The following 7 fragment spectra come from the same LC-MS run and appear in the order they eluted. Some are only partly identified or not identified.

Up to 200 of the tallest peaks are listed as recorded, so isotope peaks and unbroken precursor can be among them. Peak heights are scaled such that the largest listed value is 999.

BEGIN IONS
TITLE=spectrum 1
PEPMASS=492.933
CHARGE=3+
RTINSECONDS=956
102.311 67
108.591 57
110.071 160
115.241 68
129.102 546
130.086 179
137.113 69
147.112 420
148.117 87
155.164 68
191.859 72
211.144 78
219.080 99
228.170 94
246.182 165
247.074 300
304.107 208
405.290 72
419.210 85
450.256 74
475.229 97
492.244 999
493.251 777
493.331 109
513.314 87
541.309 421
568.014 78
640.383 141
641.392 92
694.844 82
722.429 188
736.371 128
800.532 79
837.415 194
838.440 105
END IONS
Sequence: ERVGVVTSNKMEK - strong
Mods: none
Molecular formula: C61H109N19O21S
Share of listed intensity explained: 36%
Protein match: Small ribosomal subunit protein uS17 (rpsQ, A0A1H4NAS8)
Assignments:
129.10 → y1-H2O
541.31 → b5
147.11 → y1
837.42 → y7
130.09 → y1-NH3
640.38 → b6
736.37 → y6
641.39 → b6 isotope
513.31 → a5
148.12 → y1 isotope
419.21 → y7²⁺

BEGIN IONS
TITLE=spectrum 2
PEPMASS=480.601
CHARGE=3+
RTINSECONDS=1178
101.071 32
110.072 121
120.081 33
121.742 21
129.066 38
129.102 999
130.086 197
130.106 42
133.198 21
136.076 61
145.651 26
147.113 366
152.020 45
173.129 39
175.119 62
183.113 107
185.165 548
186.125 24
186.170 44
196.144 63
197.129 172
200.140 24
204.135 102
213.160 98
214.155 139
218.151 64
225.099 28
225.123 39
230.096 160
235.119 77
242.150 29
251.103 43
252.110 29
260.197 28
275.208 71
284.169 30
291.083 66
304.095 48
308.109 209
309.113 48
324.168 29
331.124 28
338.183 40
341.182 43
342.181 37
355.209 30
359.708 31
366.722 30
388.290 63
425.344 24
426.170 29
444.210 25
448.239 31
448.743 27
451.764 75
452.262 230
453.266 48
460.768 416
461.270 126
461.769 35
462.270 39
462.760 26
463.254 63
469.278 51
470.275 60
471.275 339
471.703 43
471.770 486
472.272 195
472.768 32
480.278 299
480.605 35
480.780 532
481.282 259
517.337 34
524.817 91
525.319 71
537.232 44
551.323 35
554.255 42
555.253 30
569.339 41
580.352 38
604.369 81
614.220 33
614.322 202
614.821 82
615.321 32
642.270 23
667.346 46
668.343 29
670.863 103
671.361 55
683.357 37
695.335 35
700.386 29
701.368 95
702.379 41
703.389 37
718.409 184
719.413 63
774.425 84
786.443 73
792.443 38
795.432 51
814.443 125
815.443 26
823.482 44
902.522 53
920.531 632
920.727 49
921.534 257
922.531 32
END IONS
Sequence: none found

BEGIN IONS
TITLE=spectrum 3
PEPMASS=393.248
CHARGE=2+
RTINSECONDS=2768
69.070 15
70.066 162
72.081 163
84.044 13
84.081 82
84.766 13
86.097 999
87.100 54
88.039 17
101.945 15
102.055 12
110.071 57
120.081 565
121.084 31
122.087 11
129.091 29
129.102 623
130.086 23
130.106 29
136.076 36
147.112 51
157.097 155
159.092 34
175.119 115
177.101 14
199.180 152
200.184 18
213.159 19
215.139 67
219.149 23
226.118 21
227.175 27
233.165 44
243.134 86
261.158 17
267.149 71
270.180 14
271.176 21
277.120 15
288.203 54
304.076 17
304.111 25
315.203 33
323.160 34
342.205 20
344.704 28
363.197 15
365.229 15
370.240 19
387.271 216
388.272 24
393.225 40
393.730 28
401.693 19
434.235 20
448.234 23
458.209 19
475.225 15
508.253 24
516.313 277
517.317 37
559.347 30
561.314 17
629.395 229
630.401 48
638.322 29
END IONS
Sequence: no confident match

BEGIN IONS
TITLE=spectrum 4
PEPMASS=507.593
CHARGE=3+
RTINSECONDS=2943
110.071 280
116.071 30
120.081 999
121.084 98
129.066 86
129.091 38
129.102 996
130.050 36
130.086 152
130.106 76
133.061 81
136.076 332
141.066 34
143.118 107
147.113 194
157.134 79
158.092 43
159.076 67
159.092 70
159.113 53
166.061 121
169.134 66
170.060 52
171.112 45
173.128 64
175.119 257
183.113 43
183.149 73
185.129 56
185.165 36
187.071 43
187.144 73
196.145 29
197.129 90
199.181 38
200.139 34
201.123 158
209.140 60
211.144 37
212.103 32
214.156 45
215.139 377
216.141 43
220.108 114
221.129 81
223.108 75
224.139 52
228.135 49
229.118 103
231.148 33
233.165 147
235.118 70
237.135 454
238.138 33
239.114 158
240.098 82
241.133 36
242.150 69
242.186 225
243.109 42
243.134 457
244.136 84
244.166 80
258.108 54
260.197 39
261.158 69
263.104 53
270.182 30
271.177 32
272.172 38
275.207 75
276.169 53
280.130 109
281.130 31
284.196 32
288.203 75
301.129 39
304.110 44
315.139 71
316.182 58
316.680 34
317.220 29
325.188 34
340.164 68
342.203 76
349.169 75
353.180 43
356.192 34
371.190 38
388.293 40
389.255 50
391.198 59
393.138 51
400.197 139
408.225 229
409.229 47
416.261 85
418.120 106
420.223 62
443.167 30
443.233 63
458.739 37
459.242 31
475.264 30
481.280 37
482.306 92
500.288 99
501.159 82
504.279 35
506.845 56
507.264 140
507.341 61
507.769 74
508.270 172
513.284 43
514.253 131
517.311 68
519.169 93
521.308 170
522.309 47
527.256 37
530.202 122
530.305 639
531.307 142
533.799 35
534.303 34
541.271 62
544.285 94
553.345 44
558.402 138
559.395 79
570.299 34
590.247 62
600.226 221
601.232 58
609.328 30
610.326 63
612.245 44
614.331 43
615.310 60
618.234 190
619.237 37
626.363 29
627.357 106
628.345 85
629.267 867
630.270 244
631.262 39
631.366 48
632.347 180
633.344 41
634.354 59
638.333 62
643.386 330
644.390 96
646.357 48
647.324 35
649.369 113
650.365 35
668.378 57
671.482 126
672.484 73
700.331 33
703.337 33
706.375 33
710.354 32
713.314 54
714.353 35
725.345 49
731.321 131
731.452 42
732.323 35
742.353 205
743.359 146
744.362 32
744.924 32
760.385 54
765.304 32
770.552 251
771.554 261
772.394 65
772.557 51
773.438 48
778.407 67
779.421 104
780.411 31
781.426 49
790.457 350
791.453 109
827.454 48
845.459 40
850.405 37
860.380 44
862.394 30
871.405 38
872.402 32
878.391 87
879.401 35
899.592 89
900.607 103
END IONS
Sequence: no confident match

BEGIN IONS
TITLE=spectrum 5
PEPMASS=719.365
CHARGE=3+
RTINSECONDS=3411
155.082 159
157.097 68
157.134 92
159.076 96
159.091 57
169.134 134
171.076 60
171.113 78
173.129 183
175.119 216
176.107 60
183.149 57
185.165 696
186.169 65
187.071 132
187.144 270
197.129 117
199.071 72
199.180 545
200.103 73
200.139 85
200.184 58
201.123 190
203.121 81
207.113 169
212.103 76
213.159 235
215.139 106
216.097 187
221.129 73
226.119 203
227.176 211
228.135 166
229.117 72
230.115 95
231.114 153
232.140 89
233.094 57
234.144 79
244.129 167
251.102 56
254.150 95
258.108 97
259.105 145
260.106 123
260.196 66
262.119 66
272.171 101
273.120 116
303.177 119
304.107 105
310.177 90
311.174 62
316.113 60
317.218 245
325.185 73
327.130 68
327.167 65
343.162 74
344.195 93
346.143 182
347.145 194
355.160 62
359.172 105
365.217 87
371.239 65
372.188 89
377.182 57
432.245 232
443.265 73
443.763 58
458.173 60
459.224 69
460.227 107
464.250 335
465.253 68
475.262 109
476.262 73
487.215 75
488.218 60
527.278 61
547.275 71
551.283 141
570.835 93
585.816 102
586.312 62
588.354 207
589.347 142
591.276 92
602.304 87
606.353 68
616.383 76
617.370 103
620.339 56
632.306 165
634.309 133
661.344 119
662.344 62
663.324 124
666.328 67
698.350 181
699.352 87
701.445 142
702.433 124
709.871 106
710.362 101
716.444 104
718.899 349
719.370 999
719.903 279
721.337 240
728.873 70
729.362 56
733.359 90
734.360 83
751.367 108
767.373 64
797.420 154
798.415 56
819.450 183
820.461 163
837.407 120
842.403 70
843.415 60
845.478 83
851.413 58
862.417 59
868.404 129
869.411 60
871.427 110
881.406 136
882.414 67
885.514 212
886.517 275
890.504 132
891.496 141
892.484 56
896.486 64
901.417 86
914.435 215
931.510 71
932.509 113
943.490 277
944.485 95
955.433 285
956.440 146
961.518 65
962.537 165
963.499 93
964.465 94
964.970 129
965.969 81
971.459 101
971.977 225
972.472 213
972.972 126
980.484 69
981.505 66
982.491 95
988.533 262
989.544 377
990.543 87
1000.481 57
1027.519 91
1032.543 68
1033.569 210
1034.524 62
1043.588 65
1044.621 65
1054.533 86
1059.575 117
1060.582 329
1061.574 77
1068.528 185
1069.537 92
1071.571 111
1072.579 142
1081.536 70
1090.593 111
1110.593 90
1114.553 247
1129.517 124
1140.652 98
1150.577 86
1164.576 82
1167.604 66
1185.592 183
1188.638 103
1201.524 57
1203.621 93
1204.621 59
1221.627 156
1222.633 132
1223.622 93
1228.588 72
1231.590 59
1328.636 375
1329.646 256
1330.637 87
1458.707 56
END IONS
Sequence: none found

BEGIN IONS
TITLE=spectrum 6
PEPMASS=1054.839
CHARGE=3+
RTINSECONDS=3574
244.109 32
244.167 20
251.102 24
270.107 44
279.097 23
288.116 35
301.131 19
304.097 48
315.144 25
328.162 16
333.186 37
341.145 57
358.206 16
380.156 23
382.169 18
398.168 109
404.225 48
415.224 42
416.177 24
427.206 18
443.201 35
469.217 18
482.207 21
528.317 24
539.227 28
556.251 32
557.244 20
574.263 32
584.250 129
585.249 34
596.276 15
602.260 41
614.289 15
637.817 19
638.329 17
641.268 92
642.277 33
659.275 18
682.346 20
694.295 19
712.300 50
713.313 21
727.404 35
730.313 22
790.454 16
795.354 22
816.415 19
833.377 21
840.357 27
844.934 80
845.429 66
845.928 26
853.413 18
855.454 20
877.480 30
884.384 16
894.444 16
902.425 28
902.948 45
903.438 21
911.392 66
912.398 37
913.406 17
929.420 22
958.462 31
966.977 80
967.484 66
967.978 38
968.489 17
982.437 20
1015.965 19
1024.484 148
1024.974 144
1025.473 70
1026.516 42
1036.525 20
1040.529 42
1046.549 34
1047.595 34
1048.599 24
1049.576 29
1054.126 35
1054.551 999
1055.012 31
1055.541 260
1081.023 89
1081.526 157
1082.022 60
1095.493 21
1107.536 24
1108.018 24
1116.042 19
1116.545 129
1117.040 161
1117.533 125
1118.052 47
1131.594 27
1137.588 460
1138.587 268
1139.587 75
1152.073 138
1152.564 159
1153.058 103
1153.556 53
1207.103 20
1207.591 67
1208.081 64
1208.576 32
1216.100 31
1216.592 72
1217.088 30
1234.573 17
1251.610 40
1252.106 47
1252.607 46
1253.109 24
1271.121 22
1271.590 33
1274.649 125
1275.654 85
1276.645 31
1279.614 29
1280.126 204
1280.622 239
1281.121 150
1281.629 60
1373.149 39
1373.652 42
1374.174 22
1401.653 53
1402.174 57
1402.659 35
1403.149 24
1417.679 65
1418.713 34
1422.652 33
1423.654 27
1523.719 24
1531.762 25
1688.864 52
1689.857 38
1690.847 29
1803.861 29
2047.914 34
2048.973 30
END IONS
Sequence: no reliable match

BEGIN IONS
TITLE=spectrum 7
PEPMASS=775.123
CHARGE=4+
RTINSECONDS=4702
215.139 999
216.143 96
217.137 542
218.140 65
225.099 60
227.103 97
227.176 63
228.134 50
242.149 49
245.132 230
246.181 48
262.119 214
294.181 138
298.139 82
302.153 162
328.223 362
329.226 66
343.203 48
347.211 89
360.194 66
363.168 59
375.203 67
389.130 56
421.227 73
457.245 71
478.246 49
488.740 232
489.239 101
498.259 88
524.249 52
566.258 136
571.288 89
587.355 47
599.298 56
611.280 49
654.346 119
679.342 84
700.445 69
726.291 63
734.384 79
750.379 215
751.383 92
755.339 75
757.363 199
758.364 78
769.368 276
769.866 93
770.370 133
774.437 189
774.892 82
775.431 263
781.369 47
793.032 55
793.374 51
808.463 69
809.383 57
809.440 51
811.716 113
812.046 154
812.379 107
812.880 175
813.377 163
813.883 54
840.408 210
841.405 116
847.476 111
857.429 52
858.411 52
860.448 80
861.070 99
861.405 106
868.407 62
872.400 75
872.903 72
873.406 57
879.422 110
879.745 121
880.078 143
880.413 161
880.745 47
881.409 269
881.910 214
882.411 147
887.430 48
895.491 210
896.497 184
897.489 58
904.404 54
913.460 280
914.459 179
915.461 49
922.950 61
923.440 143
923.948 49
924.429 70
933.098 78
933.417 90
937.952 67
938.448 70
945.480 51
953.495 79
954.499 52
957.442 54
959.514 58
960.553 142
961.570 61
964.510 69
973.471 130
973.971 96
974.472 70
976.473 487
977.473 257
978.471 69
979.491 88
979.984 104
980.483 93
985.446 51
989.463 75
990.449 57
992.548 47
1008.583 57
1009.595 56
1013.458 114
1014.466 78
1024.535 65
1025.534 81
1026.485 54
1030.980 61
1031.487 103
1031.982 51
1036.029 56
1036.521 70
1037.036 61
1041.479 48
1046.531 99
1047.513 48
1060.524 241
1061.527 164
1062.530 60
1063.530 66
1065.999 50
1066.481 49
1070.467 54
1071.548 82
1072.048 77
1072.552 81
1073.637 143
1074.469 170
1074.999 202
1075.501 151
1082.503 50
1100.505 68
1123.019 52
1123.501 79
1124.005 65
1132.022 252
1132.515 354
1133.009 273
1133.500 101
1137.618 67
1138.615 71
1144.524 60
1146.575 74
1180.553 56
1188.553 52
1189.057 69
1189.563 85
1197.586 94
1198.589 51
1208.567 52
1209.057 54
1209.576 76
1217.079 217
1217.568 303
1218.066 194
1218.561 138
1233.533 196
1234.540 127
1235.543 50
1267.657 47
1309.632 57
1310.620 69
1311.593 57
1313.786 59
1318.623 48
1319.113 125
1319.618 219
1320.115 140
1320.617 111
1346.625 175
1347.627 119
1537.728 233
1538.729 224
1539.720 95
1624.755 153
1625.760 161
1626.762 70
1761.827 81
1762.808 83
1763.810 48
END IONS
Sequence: unidentified
Seems to contain ions of: AGLTSMEHWYGLPEALFEDR, 3+, precursor 774.70. Ions: b3 242.15, y4 566.26, y5 679.34, y6 750.38, y7 879.42, y8 976.47, b9 1013.46, y10 1146.58, b11 1233.53, b12 1346.63, y14 1761.83

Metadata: The sample under study is from Maribacter sp. MAR_2009_72. Recorded for this sample: strain: MAR_2009_72 (DSM 29384); material: cells; medium: HaHa_100V with 0.3 g/L casamino acids; treatment: galactose; dose: 2 g/L; time: harvest at OD600 0.25. Proteolytic enzyme: trypsin. Fragment spectra were generated by HCD and measured on Q Exactive HF.